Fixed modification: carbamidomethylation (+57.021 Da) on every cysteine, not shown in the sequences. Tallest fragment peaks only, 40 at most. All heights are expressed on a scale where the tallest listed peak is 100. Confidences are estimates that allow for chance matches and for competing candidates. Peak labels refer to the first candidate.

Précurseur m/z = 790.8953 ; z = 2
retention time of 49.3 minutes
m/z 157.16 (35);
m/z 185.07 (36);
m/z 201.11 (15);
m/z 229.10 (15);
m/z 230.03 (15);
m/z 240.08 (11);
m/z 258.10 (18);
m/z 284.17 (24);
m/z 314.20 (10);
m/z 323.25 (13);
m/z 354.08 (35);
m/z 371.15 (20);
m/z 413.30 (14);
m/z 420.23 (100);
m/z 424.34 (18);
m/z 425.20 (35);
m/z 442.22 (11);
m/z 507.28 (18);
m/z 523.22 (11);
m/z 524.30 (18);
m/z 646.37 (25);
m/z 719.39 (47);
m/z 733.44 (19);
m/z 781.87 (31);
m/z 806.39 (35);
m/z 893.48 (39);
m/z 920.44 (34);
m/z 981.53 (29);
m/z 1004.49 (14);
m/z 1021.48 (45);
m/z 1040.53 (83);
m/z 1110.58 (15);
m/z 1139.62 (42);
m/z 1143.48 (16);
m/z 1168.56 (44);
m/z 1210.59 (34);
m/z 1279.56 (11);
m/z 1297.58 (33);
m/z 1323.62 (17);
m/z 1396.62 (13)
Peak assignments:
  230.03 a2
  240.08 b2-H2O
  258.10 b2
  323.25 y3
  354.08 b3-NH3
  371.15 b3
  420.23 y4
  424.34 b4-H2O
  425.20 b4-NH3
  442.22 b4
  523.22 b5-H2O
  524.30 b5-NH3
  646.37 y6
  733.44 y7
  781.87 precursor-H2O^2
  893.48 y8
  1004.49 a9
  1040.53 y9
  1139.62 y10
  1143.48 b10-H2O
  1210.59 y11
  1323.62 y12
Best match: QELAVFCSPEPPAK(+8)
Confidence: secure, 99%
Precursor error: -2.2 ppm
Intensity explained: 57%
Backbone bonds with an ion: 9 of 13
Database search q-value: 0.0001
Protein match: Talin-1 (TLN1, Q9Y490)

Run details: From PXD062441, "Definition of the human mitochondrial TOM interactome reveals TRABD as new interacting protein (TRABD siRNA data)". Origin (species): Homo sapiens. Experimental condition: strain: HEK293 Flp-In T-REx; material: whole cell lysate; medium: SILAC DMEM high glucose with 10% dialyzed FBS; time: 72 h after siRNA transfection; silac mix: TRABD siRNA versus non-targeting siRNA. The proteins underwent trypsin digestion. Mass spectrometer: Orbitrap Ascend. Fragmentation method: HCD. The fragment scans are low resolution (about ±0.5 m/z).